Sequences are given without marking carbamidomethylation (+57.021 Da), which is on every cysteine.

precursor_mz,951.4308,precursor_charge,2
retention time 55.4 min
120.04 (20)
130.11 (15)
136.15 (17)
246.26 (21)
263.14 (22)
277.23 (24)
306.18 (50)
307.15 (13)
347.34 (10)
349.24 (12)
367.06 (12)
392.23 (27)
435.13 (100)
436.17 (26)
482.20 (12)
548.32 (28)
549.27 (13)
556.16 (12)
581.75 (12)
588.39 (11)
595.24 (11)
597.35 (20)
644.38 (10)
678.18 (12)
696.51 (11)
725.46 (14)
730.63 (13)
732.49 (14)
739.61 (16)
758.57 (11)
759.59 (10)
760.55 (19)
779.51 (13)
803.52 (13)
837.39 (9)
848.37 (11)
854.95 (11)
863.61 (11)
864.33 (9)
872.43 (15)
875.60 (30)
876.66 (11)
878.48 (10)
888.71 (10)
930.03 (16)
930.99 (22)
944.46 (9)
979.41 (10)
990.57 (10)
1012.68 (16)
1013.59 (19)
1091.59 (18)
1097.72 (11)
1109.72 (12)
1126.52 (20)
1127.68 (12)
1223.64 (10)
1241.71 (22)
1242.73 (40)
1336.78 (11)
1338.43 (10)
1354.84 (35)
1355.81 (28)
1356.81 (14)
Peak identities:
  435.13 b3
  306.18 b2
  1354.84 y11
  875.60 y7
  1355.81 y11 isotope
  548.32 b4
  436.17 b3 isotope
  1241.71 y10
  246.26 y2
  120.04 Imm-F
  1126.52 y9
  597.35 y5
  760.55 y6
  136.15 Imm-Y
  1012.68 y8
  130.11 y1-NH3
  872.43 b7-H2O or y14²⁺
  549.27 b4 isotope
  1127.68 y9 isotope
  678.18 y11²⁺
  1336.78 y11-H2O
  876.66 y7 isotope
  347.34 y3
  1223.64 y10-H2O
Best match: (carb)-DFEIIDNHDYSYTVK
How sure: probable, 85%
Other possibilities: none of these (unlikely, 15%)
Modifications: carbamylation on the N-terminus | Formula: C85H120N20O30 | Cleavages seen: 11 of 14 | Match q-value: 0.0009 | Protein match: Filamin-C (FLNC, Q14315) | Residues: 917-931 | Residues the ladder does not order: D1-F2, S11-Y12, V14-K15

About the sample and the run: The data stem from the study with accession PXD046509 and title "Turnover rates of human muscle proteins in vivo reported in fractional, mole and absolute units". The sample material stems from Homo sapiens. Three physically active volunteers drank deuterium oxide daily for 12 days, with vastus lateralis biopsies taken on days 8 and 12. Label-free proteomics measured protein abundance and fractional turnover from peptide mass isotopomer changes, to compare turnover in fractional, molar and absolute units. The sample: material: vastus lateralis muscle; clinical group: healthy, physically active; treatment: daily deuterium oxide (D2O) intake; time: day 8 of D2O intake. Digestion of the proteins employed trypsin. Mass spectrometer Q Exactive HF, fragmentation HCD. Fragments were measured at unit resolution, so match them within 0.5 m/z.